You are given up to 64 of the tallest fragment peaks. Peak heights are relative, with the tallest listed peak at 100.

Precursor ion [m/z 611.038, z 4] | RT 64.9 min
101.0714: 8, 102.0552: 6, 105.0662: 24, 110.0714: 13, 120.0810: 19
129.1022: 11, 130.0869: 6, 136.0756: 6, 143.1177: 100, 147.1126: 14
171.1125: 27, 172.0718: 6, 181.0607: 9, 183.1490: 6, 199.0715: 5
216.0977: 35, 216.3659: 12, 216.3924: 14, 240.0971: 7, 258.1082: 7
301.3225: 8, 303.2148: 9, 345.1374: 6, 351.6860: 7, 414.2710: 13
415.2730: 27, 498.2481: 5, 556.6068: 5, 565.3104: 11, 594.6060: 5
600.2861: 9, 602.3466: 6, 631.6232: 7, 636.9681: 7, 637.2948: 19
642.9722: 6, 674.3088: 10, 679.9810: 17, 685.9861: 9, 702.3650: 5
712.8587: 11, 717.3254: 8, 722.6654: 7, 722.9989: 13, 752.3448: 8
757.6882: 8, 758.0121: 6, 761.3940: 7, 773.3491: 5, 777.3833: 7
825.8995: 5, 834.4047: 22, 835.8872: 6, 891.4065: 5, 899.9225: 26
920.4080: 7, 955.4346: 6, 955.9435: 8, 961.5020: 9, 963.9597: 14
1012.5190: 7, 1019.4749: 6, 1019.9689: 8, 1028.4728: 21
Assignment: GISQEQMNEFRASFNHFDRK
Chance of being right: 99%
Runners-up: none
Chemical formula: C105H157N33O33S; Calculated monoisotopic mass: 2440.1342 Da; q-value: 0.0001; Organism: Mus musculus; Neutral mass: 2440.123 Da; Residues the ladder does not order: G1-I2, S3-Q4, F10-N15, F17-D18
Assigned peaks: 143.1177 [a2], 216.0977 [internal SQ], 171.1125 [b2], 899.9225 [y14²⁺], 834.4047 [y13²⁺], 1028.4728 [y16²⁺], 120.0810 [imm F], 963.9597 [y15²⁺], 147.1126 [y1], 110.0714 [imm H], 129.1022 [y1-H2O], 565.3104 [y4], 712.8587 [y11²⁺], 303.2148 [y2], 600.2861 [y14³⁺], 685.9861 [y16³⁺], 955.9435 [y15-NH3²⁺ 13C], 757.6882 [y18³⁺], 1019.9689 [y16-NH3²⁺], 101.0714 [imm Q], 351.6860 [y5²⁺], 258.1082 [internal QE], 777.3833 [y12²⁺], 240.0971 [internal QE-H2O], 955.4346 [y15-NH3²⁺], 345.1374 [internal SQE], 130.0869 [y1-NH3], 642.9722 [y15³⁺], 102.0552 [imm E], 1019.4749 [y16-H2O²⁺], 891.4065 [y14-NH3²⁺], 825.8995 [y13-NH3²⁺], 556.6068 [y13³⁺], 702.3650 [y5]

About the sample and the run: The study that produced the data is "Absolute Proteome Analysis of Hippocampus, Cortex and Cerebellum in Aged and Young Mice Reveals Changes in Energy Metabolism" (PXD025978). Species: Mus musculus. The sample: strain: C57BL/10J; extract: SDS lysate, MED FASP LysC and trypsin digest. The protease used was trypsin. Precursors were fragmented using HCD; instrument: Q Exactive HF.